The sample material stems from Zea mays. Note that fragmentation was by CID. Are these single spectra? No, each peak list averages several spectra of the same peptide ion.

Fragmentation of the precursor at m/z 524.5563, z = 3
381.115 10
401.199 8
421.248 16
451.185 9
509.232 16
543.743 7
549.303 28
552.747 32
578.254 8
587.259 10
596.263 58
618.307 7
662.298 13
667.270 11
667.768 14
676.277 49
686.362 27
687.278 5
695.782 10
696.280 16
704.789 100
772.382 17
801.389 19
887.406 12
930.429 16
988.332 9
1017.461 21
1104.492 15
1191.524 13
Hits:
- YGC(cam)SSSEDHQFVR, probability 99%
Modified residues: carbamidomethylation on C3
Molecular formula: C65H94N20O24S
Calculated mass: 1570.6471 Da
Explained intensity: 88%
Stretches of unproven order: F11-R13
Peak annotations: 704.789 y12++, 596.263 y10++, 676.277 y11++, 552.747 y9++, 549.303 y4, 686.362 y5, 1017.461 y8, 801.389 y6, 509.232 y8++, 696.280 y12-NH3++, 421.248 y3, 930.429 y7, 1104.492 y9, 667.768 y11-NH3++, 1191.524 y10, 667.270 y11-H2O++, 695.782 y12-H2O++, 381.115 b3, 587.259 y10-H2O++, 451.185 y11+++, 401.199 y6++, 543.743 y9-H2O++